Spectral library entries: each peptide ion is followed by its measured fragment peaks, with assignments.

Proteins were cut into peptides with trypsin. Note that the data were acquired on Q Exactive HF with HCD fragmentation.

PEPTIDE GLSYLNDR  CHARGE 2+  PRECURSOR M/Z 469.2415
70.030  1.53
70.066  6.22
72.082  3.48
84.045  1.02
84.082  10.36
85.011  1.17
86.097  62.74 "Imm-L/I"
87.056  1.09 "Imm-N"
92.017  1.14
102.056  1.28
112.088  1.91 "Imm-R-NH3"
120.081  4.29
123.989  1.19
129.103  9.97
130.087  1.12
134.994  5.03
136.076  22.58 "Imm-Y"
141.066  1.67
143.118  100.00 "a2+"
150.989  1.54
153.005  1.55
158.093  1.28 "y1-NH3+"
160.043  1.80
166.966  1.09
171.113  26.34 "b2+"
173.129  10.75 "int. LS-CO"
175.120  27.54 "y1+"
176.071  1.36
178.087  1.06
185.130  1.22
201.124  1.61 "int. LS"
205.097  3.48
210.026  11.00
223.108  31.23 "int. SY-CO"
228.136  1.31 "int. LN"
230.076  1.05 "int. ND"
240.135  6.90 "b3-H2O+"
241.997  1.10
249.160  3.60 "int. YL-CO"
251.104  7.59 "int. SY"
258.146  5.94 "b3+"
273.120  3.41 "y2-NH3+"
277.156  1.36 "int. YL"
290.145  1.81 "y2+"
303.431  3.34
346.179  1.27 "int. LSY-H2O"
348.190  1.04
364.187  1.49 "int. LSY"
370.138  1.84
375.204  3.48
387.161  6.52 "y3-NH3+"
404.190  19.30 "y3+"
483.222  1.18
500.249  1.56 "y4-NH3+"
517.275  42.53 "y4+"
517.361  1.67
680.337  15.42 "y5+"
738.378  1.42
767.370  32.25 "y6+"
Estimated confidence: almost certain

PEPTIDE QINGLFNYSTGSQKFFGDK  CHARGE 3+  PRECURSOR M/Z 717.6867
162.023  32.18
166.966  6.06
169.133  5.34
172.071  7.33 "int. NG"
177.004  19.07
178.054  15.14
192.015  5.77
196.145  19.65
197.129  37.94
210.026  100.00
214.155  35.35 "a2+"
224.141  4.51 "b2-H2O+"
240.133  5.63
250.118  8.27 "int. NY-CO"
262.119  22.67 "int. FN"
278.114  4.92 "int. NY"
285.156  19.67 "int. ING"
303.377  11.85
319.161  7.46 "y3+"
338.182  6.37 "b3-H2O+"
339.167  25.00 "b3-NH3+"
396.189  28.25 "b4-NH3+"
464.249  7.46
466.231  21.62 "y4+"
508.286  5.82 "b5-H2O+"
509.282  4.91 "b5-NH3+"
613.295  17.42 "y5+"
682.830  8.94 "y12++"
697.340  6.93
741.392  7.24 "y6+"
769.401  14.58 "b7-H2O+"
813.385  5.56 "y14++"
956.477  5.34 "y8+"
1013.502  18.29 "y9+"
1014.519  6.52
1041.589  11.83
1041.816  6.84
1114.551  18.99 "y10+"
1201.580  31.42 "y11+"
1364.659  5.85 "y12+"
1365.637  6.37
1721.932  6.66
Estimated confidence: almost certain

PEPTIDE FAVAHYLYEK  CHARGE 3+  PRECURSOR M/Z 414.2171
95.061  1.06
102.055  2.82 "Imm-E"
103.055  4.50
110.072  13.50 "Imm-H"
120.081  100.00 "Imm-F"
127.033  2.83
129.103  8.49 "y1-H2O+"
130.087  7.92 "y1-NH3+"
134.994  3.12
136.076  10.12 "Imm-Y"
143.118  11.80 "int. AV-CO"
147.113  8.47 "y1+"
171.113  5.11 "int. AV"
181.109  2.60 "int. AH-CO"
191.118  9.29 "a2+"
192.078  1.88
207.487  2.01
209.104  7.41 "int. AH"
219.113  3.56 "b2+"
230.077  1.72
240.136  2.06
249.160  3.31 "int. YL-CO"
258.145  5.01 "y2-H2O+"
273.136  1.75 "int. HY-CO"
276.156  3.59 "y2+"
277.156  3.62 "int. YL"
279.941  1.67
293.114  1.37 "int. YE"
296.926  1.84
301.130  3.30 "int. HY"
308.172  3.40 "int. VAH"
351.216  1.67
372.166  5.69 "int. AHY"
379.209  2.64 "int. AVAH"
396.205  2.49
426.717  7.50 "y6++"
439.220  4.80 "y3+"
462.234  2.68 "y7++"
471.238  1.43 "int. VAHY"
485.252  2.10 "int. AHYL"
511.772  1.51 "y8++"
542.279  1.98
552.305  3.79 "y4+"
577.280  1.18 "int. HYLY"
584.323  1.10
648.319  1.34
655.360  1.68
706.326  1.30
715.370  7.27 "y5+"
777.368  1.12
852.424  2.12 "y6+"
923.465  3.37 "y7+"
Estimated confidence: almost certain